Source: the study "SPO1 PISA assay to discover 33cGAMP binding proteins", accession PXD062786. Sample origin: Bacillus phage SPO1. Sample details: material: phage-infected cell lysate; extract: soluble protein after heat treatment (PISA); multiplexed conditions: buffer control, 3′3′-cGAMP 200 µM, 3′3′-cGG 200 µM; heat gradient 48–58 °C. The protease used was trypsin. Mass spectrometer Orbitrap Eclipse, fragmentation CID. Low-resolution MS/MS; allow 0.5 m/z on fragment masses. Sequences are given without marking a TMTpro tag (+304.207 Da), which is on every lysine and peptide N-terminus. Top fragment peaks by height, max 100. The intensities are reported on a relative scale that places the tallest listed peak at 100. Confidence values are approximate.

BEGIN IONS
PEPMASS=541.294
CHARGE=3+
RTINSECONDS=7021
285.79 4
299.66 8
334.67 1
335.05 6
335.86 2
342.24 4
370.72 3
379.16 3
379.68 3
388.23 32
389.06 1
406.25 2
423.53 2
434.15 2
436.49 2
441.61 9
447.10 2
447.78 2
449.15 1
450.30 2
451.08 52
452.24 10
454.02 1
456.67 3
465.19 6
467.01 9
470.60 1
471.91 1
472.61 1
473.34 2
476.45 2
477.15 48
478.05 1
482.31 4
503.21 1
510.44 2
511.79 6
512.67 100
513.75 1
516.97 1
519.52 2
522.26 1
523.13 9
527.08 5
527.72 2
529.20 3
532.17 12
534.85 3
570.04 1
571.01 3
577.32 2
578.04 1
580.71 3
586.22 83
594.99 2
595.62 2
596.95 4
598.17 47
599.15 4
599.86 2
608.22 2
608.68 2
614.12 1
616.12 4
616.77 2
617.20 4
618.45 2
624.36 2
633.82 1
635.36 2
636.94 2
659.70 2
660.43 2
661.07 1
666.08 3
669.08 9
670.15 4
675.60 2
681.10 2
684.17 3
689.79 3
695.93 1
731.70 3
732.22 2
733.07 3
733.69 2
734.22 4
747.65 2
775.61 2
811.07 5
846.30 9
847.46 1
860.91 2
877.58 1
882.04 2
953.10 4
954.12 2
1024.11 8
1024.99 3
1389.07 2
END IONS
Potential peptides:
1. FEDDAAAFK (99%)
PTMs: only the fixed ones; Chemical formula: C62[13C]14H114N12[15N]4O22; Theoretical neutral mass: 1620.8645 Da; Bond coverage: 5 of 8; Measured neutral mass: 1620.860 Da
Interpreted peaks: 451.08 y1; 598.17 y2; 299.66 y2(2+); 669.08 y3; 335.05 y3(2+); 370.72 y4(2+); 811.07 b4; 441.61 b5(2+); 953.10 b6; 477.15 b6(2+); 1024.11 b7; 512.67 b7(2+); 586.22 b8(2+); 452.24 y1 13C; 599.15 y2 13C; 670.15 y3 13C; 954.12 b6 13C; 1024.99 b7 13C